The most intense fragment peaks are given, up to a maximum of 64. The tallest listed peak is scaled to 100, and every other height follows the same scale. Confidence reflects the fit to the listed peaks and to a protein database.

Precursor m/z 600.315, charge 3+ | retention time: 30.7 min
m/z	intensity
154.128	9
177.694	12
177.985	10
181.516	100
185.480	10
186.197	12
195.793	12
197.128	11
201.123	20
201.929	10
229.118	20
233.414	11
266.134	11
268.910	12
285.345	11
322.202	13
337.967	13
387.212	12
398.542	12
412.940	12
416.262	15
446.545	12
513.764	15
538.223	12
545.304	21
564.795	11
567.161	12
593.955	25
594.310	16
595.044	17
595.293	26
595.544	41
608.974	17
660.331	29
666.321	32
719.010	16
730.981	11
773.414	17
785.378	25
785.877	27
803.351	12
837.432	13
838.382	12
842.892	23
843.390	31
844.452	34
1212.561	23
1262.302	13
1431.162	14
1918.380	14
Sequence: AKLEADQQAALDEAVAR
Confidence in the match: 90%
Molecular formula: C75H127N23O28
Monoisotopic mass: 1797.9221 Da
Backbone bonds with an ion: 5 of 16
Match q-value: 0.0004
Protein match: DUF7798 domain-containing protein (CHLRE_06g302850v5, A0A2K3DR72)
Residues: 518-534
Species: Chlamydomonas reinhardtii
Measured neutral mass: 1797.923 Da
Order not fixed by the main ion series: A1-A9, A14-R17
Fragment ions: y4+ (416.26) | y5+ (545.30) | y6+ (660.33) | y7+ (773.41) | y7++ (387.21) | y8+ (844.45) | b10++ (513.76) | p-H2O+++ (594.31)

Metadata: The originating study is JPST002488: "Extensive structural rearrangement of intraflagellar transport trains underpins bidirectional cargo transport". The sample was sourced from Chlamydomonas reinhardtii. The study determines the structure of retrograde intraflagellar transport trains in Chlamydomonas cilia using cryo-electron tomography and in situ cross-linking mass spectrometry. Cilia from a temperature-sensitive dynein-2 mutant, shifted to the restrictive temperature to enrich retrograde trains, were cross-linked with DSSO during deciliation. Size-exclusion fractions of the digest were analysed by LC-MS in two independent preparations. Experimental condition: strain: CC-4422 (dhc1b-3, mt+); genotype: dhc1b-3 temperature-sensitive dynein-2 heavy chain mutant; material: cilia; treatment: 34 °C for 10 hours, in situ DSSO cross-linking; medium: Tris-acetate-phosphate (TAP); extract: DSSO cross-linked peptides, size exclusion chromatography fraction; fraction: SEC C4. enzyme=trypsin. Mass spectrometer: Orbitrap Eclipse.